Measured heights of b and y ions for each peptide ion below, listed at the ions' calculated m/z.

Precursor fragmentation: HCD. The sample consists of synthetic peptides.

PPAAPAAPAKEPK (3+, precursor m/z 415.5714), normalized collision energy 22
[147.113] 3 (y(1)) | [195.113] 3 (b(2)) | [244.166] 42 (y(2)) | [251.155] 1 (y(4)++) | [266.150] 2 (b(3)) |
[335.200] 100 (y(6)++) | [337.187] 17 (b(4)) | [370.719] 10 (y(7)++) | [373.208] 2 (y(3)) | [406.237] 1 (y(8)++) |
[434.240] 1 (b(5)) | [436.753] 2 (b(10)++) | [454.764] 8 (y(9)++) | [490.282] 6 (y(10)++) | [501.274] 47 (b(11)++) |
[505.277] 61 (b(6)) | [525.801] 6 (y(11)++) | [549.801] 3 (b(12)++) | [572.340] 11 (y(5)) | [574.327] 44 (y(12)++) |
[576.314] 53 (b(7)) | [669.393] 48 (y(6)) | [740.430] 3 (y(7)) | [744.404] 5 (b(9)) | [811.467] 1 (y(8)) |
[872.499] 1 (b(10)) | [908.520] 4 (y(9))

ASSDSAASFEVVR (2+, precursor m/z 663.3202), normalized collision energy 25
[159.076] 17 (b(2)) | [175.119] 9 (y(1)) | [246.108] 2 (b(3)) | [274.187] 9 (y(2)) | [361.135] 17 (b(4)) |
[373.256] 8 (y(3)) | [448.167] 12 (b(5)) | [483.256] 2 (y(9)++) | [502.298] 13 (y(4)) | [519.205] 15 (b(6)) |
[540.770] 1 (y(10)++) | [584.286] 10 (y(11)++) | [590.242] 9 (b(7)) | [627.802] 4 (y(12)++) | [649.367] 28 (y(5)) |
[677.274] 2 (b(8)) | [736.399] 77 (y(6)) | [807.436] 100 (y(7)) | [824.342] 1 (b(9)) | [878.473] 48 (y(8)) |
[953.385] 2 (b(10)) | [965.505] 41 (y(9)) | [1052.453] 1 (b(11)) | [1080.532] 21 (y(10)) | [1151.521] 1 (b(12)) |
[1167.564] 18 (y(11)) | [1254.596] 1 (y(12))

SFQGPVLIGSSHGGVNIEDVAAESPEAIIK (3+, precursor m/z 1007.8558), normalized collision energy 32
[147.113] 23 (y(1)) | [235.108] 49 (b(2)) | [260.197] 43 (y(2)) | [363.166] 27 (b(3)) | [373.281] 20 (y(3)) |
[420.188] 26 (b(4)) | [444.318] 33 (y(4)) | [479.266] 7 (y(9)++) | [517.241] 3 (b(5)) | [616.309] 15 (b(6)) |
[670.413] 83 (y(6)) | [712.370] 6 (b(15)++) | [729.393] 15 (b(7)) | [757.445] 78 (y(7)) | [842.477] 8 (b(8)) |
[886.488] 45 (y(8)) | [957.525] 90 (y(9)) | [975.002] 15 (y(19)++) | [1018.518] 5 (y(20)++) | [1028.562] 100 (y(10)) |
[1033.021] 3 (b(21)++) | [1062.034] 5 (y(21)++) | [1073.563] 3 (b(11)) | [1090.545] 43 (y(22)++) | [1127.631] 31 (y(11)) |
[1147.087] 28 (y(23)++) | [1203.629] 19 (y(24)++) | [1242.658] 33 (y(12)) | [1301.690] 22 (y(26)++) | [1330.201] 37 (y(27)++) |
[1371.700] 30 (y(13)) | [1484.784] 7 (y(14)) | [1537.776] 9 (b(16)) | [1598.827] 14 (y(15)) | [1811.938] 10 (y(18))

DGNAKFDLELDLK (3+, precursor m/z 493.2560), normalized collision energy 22
[147.113] 15 (y(1)) | [173.056] 24 (b(2)) | [244.658] 9 (y(4)++) | [260.197] 53 (y(2)) | [287.099] 14 (b(3)) |
[309.179] 5 (y(5)++) | [358.136] 7 (b(4)) | [365.721] 15 (y(6)++) | [374.667] 13 (b(7)++) | [375.224] 22 (y(3)) |
[423.234] 2 (y(7)++) | [431.209] 8 (b(8)++) | [486.231] 3 (b(5)) | [488.308] 90 (y(4)) | [495.730] 10 (b(9)++) |
[496.769] 4 (y(8)++) | [596.335] 61 (y(10)++) | [617.350] 100 (y(5)) | [633.299] 9 (b(6)) | [653.356] 83 (y(11)++) |
[681.867] 22 (y(12)++) | [730.435] 16 (y(6)) | [748.326] 56 (b(7)) | [845.461] 7 (y(7)) | [861.410] 27 (b(8)) |
[990.453] 11 (b(9)) | [992.530] 10 (y(8))

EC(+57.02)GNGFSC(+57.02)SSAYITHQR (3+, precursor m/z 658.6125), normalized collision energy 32
[175.119] 38 (y(1)) | [271.146] 9 (y(4)++) | [290.081] 16 (b(2)) | [303.178] 16 (y(2)) | [409.219] 13 (y(6)++) |
[440.236] 37 (y(3)) | [541.284] 100 (y(4)) | [611.785] 17 (y(10)++) | [654.368] 87 (y(5)) | [655.301] 80 (y(11)++) |
[728.836] 15 (y(12)++) | [757.346] 52 (y(13)++) | [817.432] 88 (y(6)) | [842.878] 36 (y(15)++) | [888.469] 55 (y(7)) |
[975.501] 45 (y(8)) | [1062.533] 61 (y(9)) | [1222.563] 28 (y(10)) | [1309.595] 12 (y(11))

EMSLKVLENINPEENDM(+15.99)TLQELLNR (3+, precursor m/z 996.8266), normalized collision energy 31
[175.119] 96 (y(1)) | [261.090] 17 (b(2)) | [289.162] 99 (y(2)) | [348.122] 26 (b(3)) | [402.246] 96 (y(3)) |
[515.330] 71 (y(4)) | [567.303] 19 (y(9)++) | [644.373] 86 (y(5)) | [688.370] 49 (b(6)) | [772.431] 100 (y(6)) |
[801.454] 20 (b(7)) | [859.407] 75 (y(14)++) | [885.515] 49 (y(7)) | [930.496] 24 (b(8)) | [986.563] 54 (y(8)) |
[1044.539] 45 (b(9)) | [1133.598] 27 (y(9)) | [1157.623] 36 (b(10)) | [1271.666] 49 (b(11)) | [1362.668] 32 (y(11)) |
[1364.695] 21 (y(23)++)

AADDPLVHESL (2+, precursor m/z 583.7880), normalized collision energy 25
[110.071] 1 (Imm-H) | [132.102] 7 (y(1)) | [143.081] 61 (b(2)) | [219.134] 7 (y(2)) | [258.108] 33 (b(3)) |
[348.177] 2 (y(3)) | [373.135] 51 (b(4)) | [397.724] 31 (y(7)++) | [410.203] 1 (b(8)++) | [455.237] 5 (y(8)++) |
[470.188] 4 (b(5)) | [474.725] 2 (b(9)++) | [485.235] 40 (y(4)) | [512.751] 6 (y(9)++) | [518.241] 10 (b(10)++) |
[548.269] 9 (y(10)++) | [583.272] 5 (b(6)) | [584.304] 32 (y(5)) | [682.341] 10 (b(7)) | [697.388] 8 (y(6)) |
[794.441] 100 (y(7)) | [819.400] 3 (b(8)) | [909.468] 23 (y(8)) | [948.442] 5 (b(9)) | [1024.495] 53 (y(9)) |
[1035.474] 7 (b(10)) | [1095.532] 5 (y(10))

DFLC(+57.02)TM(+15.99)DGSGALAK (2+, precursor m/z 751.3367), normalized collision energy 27
[147.113] 13 (y(1)) | [218.150] 23 (y(2)) | [263.103] 100 (b(2)) | [331.234] 11 (y(3)) | [376.187] 38 (b(3)) |
[402.271] 4 (y(4)) | [459.293] 10 (y(5)) | [483.732] 4 (y(10)++) | [536.217] 7 (b(4)) | [546.325] 4 (y(6)) |
[563.747] 49 (y(11)++) | [603.346] 22 (y(7)) | [620.289] 55 (y(12)++) | [637.265] 2 (b(5)) | [693.823] 2 (y(13)++) |
[718.373] 28 (y(8)) | [865.408] 36 (y(9)) | [899.327] 2 (b(7)) | [966.456] 94 (y(10)) | [1126.487] 90 (y(11)) |
[1171.439] 2 (b(11)) | [1239.571] 17 (y(12)) | [1284.524] 2 (b(12)) | [1355.561] 2 (b(13))

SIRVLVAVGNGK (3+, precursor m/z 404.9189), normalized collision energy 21
[147.113] 6 (y(1)) | [201.123] 15 (b(2)) | [204.134] 4 (y(2)) | [237.637] 15 (y(5)++) | [273.156] 12 (y(6)++) |
[285.192] 16 (b(5)++) | [318.177] 4 (y(3)) | [322.690] 5 (y(7)++) | [334.726] 10 (b(6)++) | [370.245] 8 (b(7)++) |
[375.199] 78 (y(4)) | [456.293] 13 (b(4)) | [474.267] 56 (y(5)) | [506.817] 11 (y(10)++) | [545.304] 100 (y(6)) |
[569.377] 82 (b(5)) | [644.373] 19 (y(7)) | [668.445] 44 (b(6)) | [739.482] 41 (b(7))

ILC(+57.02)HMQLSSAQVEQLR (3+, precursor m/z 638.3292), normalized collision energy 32
[175.119] 20 (y(1)) | [227.175] 10 (b(2)) | [288.203] 12 (y(2)) | [322.690] 1 (y(5)++) | [386.719] 2 (y(6)++) |
[387.206] 4 (b(3)) | [392.186] 10 (b(6)++) | [416.262] 28 (y(3)) | [448.728] 6 (b(7)++) | [509.270] 5 (y(9)++) |
[524.265] 8 (b(4)) | [535.760] 3 (b(9)++) | [545.304] 87 (y(4)) | [571.278] 3 (b(10)++) | [629.841] 4 (y(11)++) |
[635.308] 2 (b(11)++) | [644.373] 100 (y(5)) | [655.305] 16 (b(5)) | [763.891] 1 (y(13)++) | [772.431] 66 (y(6)) |
[783.364] 53 (b(6)) | [843.468] 27 (y(7)) | [843.906] 3 (y(14)++) | [896.448] 23 (b(7)) | [900.448] 2 (y(15)++) |
[930.500] 30 (y(8)) | [983.480] 9 (b(8)) | [1017.532] 22 (y(9)) | [1070.512] 3 (b(9)) | [1130.616] 5 (y(10)) |
[1141.549] 5 (b(10)) | [1258.675] 2 (y(11)) | [1269.608] 6 (b(11)) | [1389.715] 2 (y(12))

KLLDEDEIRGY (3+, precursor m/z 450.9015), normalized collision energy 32
[182.081] 26 (y(1)) | [239.103] 5 (y(2)) | [242.186] 7 (b(2)) | [355.270] 21 (b(3)) | [395.204] 67 (y(3)) |
[470.297] 34 (b(4)) | [508.288] 100 (y(4)) | [599.340] 12 (b(5)) | [637.330] 51 (y(5)) | [714.367] 20 (b(6)) |
[752.357] 17 (y(6))